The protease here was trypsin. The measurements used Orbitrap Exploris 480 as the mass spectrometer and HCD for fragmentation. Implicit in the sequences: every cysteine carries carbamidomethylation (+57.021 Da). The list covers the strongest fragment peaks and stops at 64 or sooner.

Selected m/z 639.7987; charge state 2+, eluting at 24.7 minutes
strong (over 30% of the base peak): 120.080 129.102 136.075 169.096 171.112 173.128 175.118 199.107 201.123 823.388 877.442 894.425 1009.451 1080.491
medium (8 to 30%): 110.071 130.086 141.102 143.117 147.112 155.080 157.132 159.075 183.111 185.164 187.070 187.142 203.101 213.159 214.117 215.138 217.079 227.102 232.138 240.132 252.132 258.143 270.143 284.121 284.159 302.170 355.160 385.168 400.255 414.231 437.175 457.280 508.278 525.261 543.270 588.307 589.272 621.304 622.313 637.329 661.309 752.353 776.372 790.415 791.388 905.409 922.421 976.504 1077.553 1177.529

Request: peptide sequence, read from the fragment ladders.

The precursor at m/z 639.7987 with charge 2+ has a neutral mass of 1277.583 Da.

y ions: C-terminus first, starting mass water plus a proton (19.018):
y1 175.118: +156.100 = R
y2 232.138: +57.020 = G
y4 508.278: +276.140 = a gap, perhaps L/I + Y
y5 637.329: +129.051 = E
y6 752.353: +115.024 = D
y7 823.388: +71.035 = A
y8 894.425: +71.037 = A
y9 1009.451: +115.026 = D
y10 1080.491: +71.040 = A
y11 1177.529: +97.038 = P
From the final y ion to the full peptide (MH+): 101.06 = T

b-ion ladder, read starting at the N-terminus, from a single proton (1.007):
b2 199.107: +198.100 = a gap, perhaps P + T
b3 270.143: +71.036 = A
b4 385.168: +115.025 = D

Together the steps give TPADAADE{276.140}GR, with each open stretch written as its mass.

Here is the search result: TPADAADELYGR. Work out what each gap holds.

Gap 276.140 -> LY (276.147)
The whole peptide comes to 1277.589 Da, against 1277.583 measured.

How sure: firm, 99%
Ions assigned: 136.075: imm. Y, 171.112: a2, 175.118: y1, 199.107: b2, 232.138: y2, 252.132: b3-H2O, 270.143: b3, 284.121: internal PAD, 355.160: internal PADA, 385.168: b4, 508.278: y4, 589.272: y11 2+, 637.329: y5, 752.353: y6, 823.388: y7, 894.425: y8, 1009.451: y9, 1080.491: y10, 1177.529: y11
Likely also present: SITVSTTMGPGVK, 2+, precursor 639.34. Ions: 147.112: y1, 201.123: b2, 302.170: b3, 400.255: y4, 877.442: y9, 976.504: y10, 1077.553: y11